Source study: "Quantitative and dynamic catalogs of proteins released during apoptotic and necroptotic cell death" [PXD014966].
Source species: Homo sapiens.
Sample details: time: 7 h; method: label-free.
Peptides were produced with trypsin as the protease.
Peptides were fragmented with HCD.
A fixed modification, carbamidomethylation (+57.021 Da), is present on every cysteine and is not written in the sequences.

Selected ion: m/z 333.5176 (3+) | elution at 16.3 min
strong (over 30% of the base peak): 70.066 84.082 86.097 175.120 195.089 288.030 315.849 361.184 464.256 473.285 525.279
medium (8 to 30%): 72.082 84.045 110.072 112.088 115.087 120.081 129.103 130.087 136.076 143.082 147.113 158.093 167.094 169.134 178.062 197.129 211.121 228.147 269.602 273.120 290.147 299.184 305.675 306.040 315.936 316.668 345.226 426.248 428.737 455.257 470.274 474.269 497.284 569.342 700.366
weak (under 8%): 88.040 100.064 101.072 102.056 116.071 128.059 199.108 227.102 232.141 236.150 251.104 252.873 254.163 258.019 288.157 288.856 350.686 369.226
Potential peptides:
1. AARPEIADR: 99%
Formula: C41H71N15O14
Monoisotopic mass: 997.5305 Da
Precursor mass error: +0.5 ppm
Intensity explained: 50%
Bond coverage: 7 of 8
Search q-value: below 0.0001
Taxon: Homo sapiens
Neutral mass: 997.531 Da
Order not fixed by the main ion series: P4-E5
Interpreted peaks: immonium L/I = 86.097, immonium P = 70.066, y1 = 175.120, y3 = 361.184, y8++ = 464.256, b5 = 525.279, a2 = 115.087, immonium R-NH3 = 112.088, a5 = 497.284, y7++ = 428.737, b3 = 299.184, y1-NH3 = 158.093, y4 = 474.269, immonium E-H2O = 84.045, y2 = 290.147, y6 = 700.366, internal-AR = 228.147, y2-NH3 = 273.120, b2 = 143.082, internal-PE-CO = 199.108, internal-PE = 227.102, internal-RP = 254.163, immonium D = 88.040, immonium E = 102.056, y6++ = 350.686